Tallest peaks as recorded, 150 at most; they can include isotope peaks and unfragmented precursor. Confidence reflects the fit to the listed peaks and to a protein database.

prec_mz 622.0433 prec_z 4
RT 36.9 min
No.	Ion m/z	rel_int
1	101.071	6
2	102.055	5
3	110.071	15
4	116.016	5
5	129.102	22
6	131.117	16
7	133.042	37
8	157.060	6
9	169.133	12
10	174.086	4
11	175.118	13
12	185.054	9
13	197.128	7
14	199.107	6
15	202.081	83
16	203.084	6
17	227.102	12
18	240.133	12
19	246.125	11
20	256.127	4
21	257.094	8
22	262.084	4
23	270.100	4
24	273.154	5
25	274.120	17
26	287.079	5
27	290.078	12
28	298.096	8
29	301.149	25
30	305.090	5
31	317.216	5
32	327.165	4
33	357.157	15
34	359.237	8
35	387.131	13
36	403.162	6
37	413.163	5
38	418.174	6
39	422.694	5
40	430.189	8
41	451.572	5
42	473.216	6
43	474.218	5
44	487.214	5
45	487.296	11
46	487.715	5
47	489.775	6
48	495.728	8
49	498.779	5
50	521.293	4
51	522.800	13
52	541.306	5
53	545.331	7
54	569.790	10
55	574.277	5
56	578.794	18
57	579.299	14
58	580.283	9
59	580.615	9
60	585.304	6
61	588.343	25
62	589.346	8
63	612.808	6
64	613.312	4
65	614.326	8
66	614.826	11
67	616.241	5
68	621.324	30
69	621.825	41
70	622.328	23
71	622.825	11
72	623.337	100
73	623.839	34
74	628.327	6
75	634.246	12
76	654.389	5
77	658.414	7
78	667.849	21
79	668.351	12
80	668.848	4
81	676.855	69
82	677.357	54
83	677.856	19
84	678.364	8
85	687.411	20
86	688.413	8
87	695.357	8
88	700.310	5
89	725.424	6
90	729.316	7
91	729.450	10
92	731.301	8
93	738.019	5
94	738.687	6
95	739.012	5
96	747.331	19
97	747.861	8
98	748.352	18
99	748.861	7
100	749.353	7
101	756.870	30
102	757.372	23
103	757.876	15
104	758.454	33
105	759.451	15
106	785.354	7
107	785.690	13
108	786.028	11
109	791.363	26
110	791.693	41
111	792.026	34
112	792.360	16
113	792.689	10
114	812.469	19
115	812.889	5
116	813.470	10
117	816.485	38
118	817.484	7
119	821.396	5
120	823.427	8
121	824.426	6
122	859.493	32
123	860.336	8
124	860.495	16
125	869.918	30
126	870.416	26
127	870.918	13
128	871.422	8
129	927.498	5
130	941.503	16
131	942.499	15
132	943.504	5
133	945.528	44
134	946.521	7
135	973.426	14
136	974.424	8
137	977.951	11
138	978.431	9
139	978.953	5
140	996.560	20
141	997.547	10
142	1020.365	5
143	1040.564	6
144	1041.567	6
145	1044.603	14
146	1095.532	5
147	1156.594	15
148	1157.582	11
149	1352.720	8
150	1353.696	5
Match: IC(cam)EKSEPEC(cam)PVC(cam)HTAVTQAIR 99%
Formula: C102H169N31O35S3; Error: -4.8 ppm; Matched intensity: 54%; Observed mass: 2484.144 Da
Fragment ions:
101.071: imm Q
102.055: imm E
110.071: imm H
133.042: imm C(cam)
169.133: int. PV-28
175.118: y1
197.128: int. PV
199.107: int. EP-28
227.102: int. EP
246.125: a2
262.084: int. C(cam)E-28
270.100: int. C(cam)H-28
274.120: b2
290.078: int. C(cam)E
298.096: int. C(cam)H
301.149: int. TQA
357.157: int. C(cam)PV
359.237: y3
387.131: int. PEC(cam)
403.162: b3
418.174: int. C(cam)EK
422.694: b7(2+)
451.572: y12(3+)
474.218: int. EKSE
487.214: b8(2+)
487.296: y4
487.715: b8(2+) iso1
489.775: y9-18(2+)
498.779: y9(2+)
569.790: y10-18(2+)
578.794: y10(2+)
579.299: y10(2+) iso1
580.283: y15(3+)
580.615: y15(3+) iso1
588.343: y5
589.346: y5 iso1
628.327: y11(2+)
667.849: y12-18(2+)
668.351: y12-18(2+) iso1
668.848: y12-18(2+) iso2
676.855: y12(2+)
677.357: y12(2+) iso1
677.856: y12(2+) iso2
678.364: y12(2+) iso3
687.411: y6
688.413: y6 iso1
729.316: b6-18
738.019: y19(3+)
747.331: b6
747.861: y13-18(2+)
748.352: y13-17(2+)
748.861: y13-17(2+) iso1
756.870: y13(2+)
757.372: y13(2+) iso1
757.876: y13(2+) iso2
758.454: y7
759.451: y7 iso1
791.363: y20(3+)
791.693: y20(3+) iso1
792.026: y20(3+) iso2
792.360: y20(3+) iso3
821.396: y14(2+)
859.493: y8
860.495: y8 iso1
869.918: y15(2+)
870.416: y15(2+) iso1
870.918: y15(2+) iso2
871.422: y15(2+) iso3
973.426: b8
974.424: b8 iso1
977.951: y17(2+)
996.560: y9
1156.594: y10

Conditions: The sample was obtained from Homo sapiens. The sample: extract: whole proteome; method: triplex SILAC (light/medium/heavy), basic reversed-phase fractionation, Q Exactive; silac mix: light lenalidomide 1 uM, medium lenalidomide 10 uM, heavy DMSO; fraction: 22. Digestion: trypsin. Tandem mass spectra were obtained by HCD.